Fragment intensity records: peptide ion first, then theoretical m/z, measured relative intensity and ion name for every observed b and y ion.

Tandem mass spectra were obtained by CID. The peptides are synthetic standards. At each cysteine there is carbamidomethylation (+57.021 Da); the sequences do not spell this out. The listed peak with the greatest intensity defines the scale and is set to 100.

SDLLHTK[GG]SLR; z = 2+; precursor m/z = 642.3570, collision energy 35
203.066 (1) "b(2)"
288.203 (8) "y(2)"
316.150 (32) "b(3)"
359.714 (2) "y(5)++"
375.235 (21) "y(3)"
428.243 (80) "y(6)++"
429.234 (13) "b(4)"
484.785 (29) "y(7)++"
498.759 (2) "b(8)++"
541.327 (95) "y(8)++"
555.301 (13) "b(9)++"
566.293 (35) "b(5)"
598.841 (12) "y(9)++"
617.373 (40) "y(4)"
667.341 (14) "b(6)"
718.421 (97) "y(5)"
855.480 (100) "y(6)"
909.479 (13) "b(7)"
968.564 (13) "y(7)"
996.511 (5) "b(8)"
1081.648 (3) "y(8)"
1109.595 (8) "b(9)"

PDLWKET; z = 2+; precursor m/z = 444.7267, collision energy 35
213.087 (89) "b(2)"
249.108 (8) "y(2)"
320.676 (3) "b(5)++"
326.171 (40) "b(3)"
338.687 (1) "y(5)++"
377.203 (28) "y(3)"
385.198 (100) "b(6)++"
396.200 (1) "y(6)++"
512.250 (31) "b(4)"
563.282 (59) "y(4)"
640.345 (21) "b(5)"
676.366 (87) "y(5)"
769.388 (20) "b(6)"
791.393 (47) "y(6)"

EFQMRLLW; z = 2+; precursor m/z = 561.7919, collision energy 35
205.097 (87) "y(1)"
277.118 (4) "b(2)"
318.181 (66) "y(2)"
405.177 (6) "b(3)"
423.736 (8) "y(6)++"
431.265 (10) "y(3)"
459.747 (20) "b(7)++"
497.271 (3) "y(7)++"
536.217 (10) "b(4)"
587.366 (15) "y(4)"
692.318 (8) "b(5)"
718.407 (26) "y(5)"
805.403 (13) "b(6)"
846.465 (15) "y(6)"
918.487 (100) "b(7)"
993.534 (1) "y(7)"

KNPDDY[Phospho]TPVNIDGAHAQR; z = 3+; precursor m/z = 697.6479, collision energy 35
228.116 (1) "b(4)++"
243.145 (3) "b(2)"
256.140 (7) "y(4)++"
303.178 (2) "y(2)"
320.170 (18) "y(6)++"
374.215 (9) "y(3)"
377.683 (6) "y(7)++"
407.144 (2) "b(6)++"
434.225 (8) "y(8)++"
455.225 (5) "b(4)"
491.247 (23) "y(9)++"
506.195 (6) "b(8)++"
511.274 (14) "y(4)"
540.781 (3) "y(10)++"
555.729 (8) "b(9)++"
570.252 (10) "b(5)"
582.311 (13) "y(5)"
589.307 (25) "y(11)++"
612.750 (15) "b(10)++"
639.332 (27) "y(6)"
669.292 (21) "b(11)++"
754.359 (41) "y(7)"
755.317 (16) "b(13)++"
761.346 (12) "y(13)++"
790.835 (2) "b(14)++"
813.281 (3) "b(6)"
818.859 (17) "y(14)++"
859.365 (9) "b(15)++"
867.443 (14) "y(8)"
876.373 (13) "y(15)++"
894.883 (7) "b(16)++"
914.329 (20) "b(7)"
924.899 (100) "y(16)++"
958.912 (5) "b(17)++"
981.486 (20) "y(9)"
1011.382 (1) "b(8)"
1080.554 (3) "y(10)"
1110.450 (15) "b(9)"
1177.607 (5) "y(11)"
1224.493 (6) "b(10)"
1337.577 (2) "b(11)"
1452.604 (4) "b(12)"
1580.663 (1) "b(14)"

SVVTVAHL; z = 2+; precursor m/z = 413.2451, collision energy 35
187.108 (36) "b(2)"
269.161 (2) "y(2)"
286.176 (13) "b(3)"
320.195 (13) "y(6)++"
340.198 (11) "y(3)"
347.698 (3) "b(7)++"
369.729 (2) "y(7)++"
387.224 (5) "b(4)"
439.266 (7) "y(4)"
486.292 (6) "b(5)"
540.314 (31) "y(5)"
557.329 (1) "b(6)"
639.382 (100) "y(6)"
694.388 (3) "b(7)"

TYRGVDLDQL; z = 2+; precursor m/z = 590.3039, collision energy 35
260.160 (11) "y(2)"
265.118 (2) "b(2)"
346.672 (1) "b(6)++"
375.187 (16) "y(3)"
403.214 (3) "b(7)++"
421.219 (11) "b(3)"
458.248 (1) "y(8)++"
460.727 (27) "b(8)++"
478.241 (4) "b(4)"
488.271 (7) "y(4)"
524.757 (100) "b(9)++"
539.780 (6) "y(9)++"
577.309 (28) "b(5)"
603.298 (8) "y(5)"
692.336 (20) "b(6)"
759.388 (8) "y(7)"
805.420 (43) "b(7)"
915.489 (6) "y(8)"
920.447 (32) "b(8)"
1048.506 (10) "b(9)"